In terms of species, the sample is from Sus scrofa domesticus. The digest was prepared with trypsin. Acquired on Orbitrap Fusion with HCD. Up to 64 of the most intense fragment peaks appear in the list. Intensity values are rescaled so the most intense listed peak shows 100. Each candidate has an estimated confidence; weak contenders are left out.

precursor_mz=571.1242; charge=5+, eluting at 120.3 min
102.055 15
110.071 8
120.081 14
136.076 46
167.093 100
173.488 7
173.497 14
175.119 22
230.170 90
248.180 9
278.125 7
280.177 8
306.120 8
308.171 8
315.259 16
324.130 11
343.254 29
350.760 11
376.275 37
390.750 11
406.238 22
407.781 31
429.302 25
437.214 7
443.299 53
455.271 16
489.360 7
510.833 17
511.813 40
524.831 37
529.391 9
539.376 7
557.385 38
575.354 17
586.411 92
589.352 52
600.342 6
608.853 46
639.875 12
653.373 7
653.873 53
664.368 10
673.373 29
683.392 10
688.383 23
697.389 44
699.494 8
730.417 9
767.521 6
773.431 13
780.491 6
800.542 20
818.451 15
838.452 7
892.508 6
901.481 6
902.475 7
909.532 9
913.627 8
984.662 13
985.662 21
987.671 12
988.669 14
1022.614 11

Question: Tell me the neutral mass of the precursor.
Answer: 2850.585 Da, obtained as 5 × (m/z − 1.00728).

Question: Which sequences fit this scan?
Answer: [TMT6plex]-LK[TMT6plex]NAYEESLEH[Carbamidomethyl]LETFK[TMT6plex]R
Estimated confidence: fairly confident
Alternatives: none close

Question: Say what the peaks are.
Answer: 102.055 imm(E), 110.071 imm(H), 120.081 imm(F), 136.076 imm(Y), 175.119 y_1, 230.170 intact tag, 280.177 internal H[Carbamidomethyl]L-28, 306.120 internal EH[Carbamidomethyl]-18, 308.171 internal H[Carbamidomethyl]L, 315.259 a_1, 324.130 internal EH[Carbamidomethyl], 343.254 b_1, 350.760 b_2(2+), 390.750 y_4(2+), 406.238 y_7(3+), 407.781 b_3(2+), 437.214 internal LEH[Carbamidomethyl], 443.299 b_4(2+), 455.271 y_5(2+), 511.813 y_6(2+), 524.831 b_5(2+), 589.352 b_6(2+), 600.342 y_7-17(2+), 608.853 y_7(2+), 653.873 b_7(2+), 664.368 y_8-18(2+), 673.373 y_8(2+), 688.383 b_8-18(2+), 697.389 b_8(2+), 773.431 y_10(2+), 780.491 y_4, 818.451 b_10(2+), 892.508 y_5-17, 902.475 y_12(2+), 909.532 y_5, 1022.614 y_6

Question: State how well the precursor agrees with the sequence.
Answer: The error is -0.1 ppm, given a calculated m/z of 571.1242.